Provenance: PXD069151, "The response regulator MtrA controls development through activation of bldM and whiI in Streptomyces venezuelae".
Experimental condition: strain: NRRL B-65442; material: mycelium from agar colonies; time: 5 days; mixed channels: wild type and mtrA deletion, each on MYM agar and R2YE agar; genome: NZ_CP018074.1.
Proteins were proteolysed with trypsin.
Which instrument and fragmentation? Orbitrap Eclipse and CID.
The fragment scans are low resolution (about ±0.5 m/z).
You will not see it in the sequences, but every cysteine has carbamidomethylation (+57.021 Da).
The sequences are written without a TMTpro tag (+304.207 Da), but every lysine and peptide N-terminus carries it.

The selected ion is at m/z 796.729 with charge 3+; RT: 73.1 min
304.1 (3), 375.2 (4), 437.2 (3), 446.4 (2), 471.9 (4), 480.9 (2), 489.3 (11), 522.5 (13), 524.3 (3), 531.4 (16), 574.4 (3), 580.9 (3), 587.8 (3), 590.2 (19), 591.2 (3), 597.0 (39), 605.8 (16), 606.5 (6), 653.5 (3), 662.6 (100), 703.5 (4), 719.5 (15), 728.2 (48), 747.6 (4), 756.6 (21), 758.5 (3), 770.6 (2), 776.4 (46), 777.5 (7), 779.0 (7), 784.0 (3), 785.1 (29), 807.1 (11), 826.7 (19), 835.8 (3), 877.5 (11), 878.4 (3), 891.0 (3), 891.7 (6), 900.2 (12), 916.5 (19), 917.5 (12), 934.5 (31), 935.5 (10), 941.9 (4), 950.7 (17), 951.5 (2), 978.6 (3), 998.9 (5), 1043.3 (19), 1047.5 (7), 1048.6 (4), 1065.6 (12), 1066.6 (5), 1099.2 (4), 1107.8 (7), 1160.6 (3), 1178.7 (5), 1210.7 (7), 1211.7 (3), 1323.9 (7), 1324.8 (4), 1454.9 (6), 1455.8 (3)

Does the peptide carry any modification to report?
No, nothing to report.

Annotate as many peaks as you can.
304.1	y2 +ER
375.2	y3 +A
489.3	y4 +N
719.5	y6 +ET
776.4	y7 +G
877.5	y8 +T
934.5	y9 +G
1065.6	y10 +M
1178.7	y11 +L
574.4	b3 +LGV
703.5	b4 +E
891.7	b6 +ST
978.6	b7 +S
1210.7	b9 +TM
1323.9	b10 +L
662.6	b10++
1454.9	b11 +M
728.2	b11++
756.6	b12++ +G
807.1	b13++ +T
900.2	b15++ +GE
950.7	b16++ +T
1043.3	b18++ +NA
1107.8	b19++ +E
758.5	y7-H2O
916.5	y9-H2O
1047.5	y10-H2O
524.3	y10-H2O++
1160.6	y11-H2O
580.9	y11-H2O++
653.5	b10-H2O++
747.6	b12-H2O++
826.7	b14-H2O++
891.0	b15-H2O++
590.2	y5 or y11++
777.5	y7 13C
878.4	y8 13C
935.5	y9 13C
1048.6	y10-H2O 13C
1066.6	y10 13C
1211.7	b9 13C
1324.8	b10 13C
1455.8	b11 13C

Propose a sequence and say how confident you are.
LGVESTSTMLMGTGETNAER [0.99]

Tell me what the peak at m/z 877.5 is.
Peak at m/z 877.5, assigned y8: the last 8 residues (TGETNAER), charge 1+.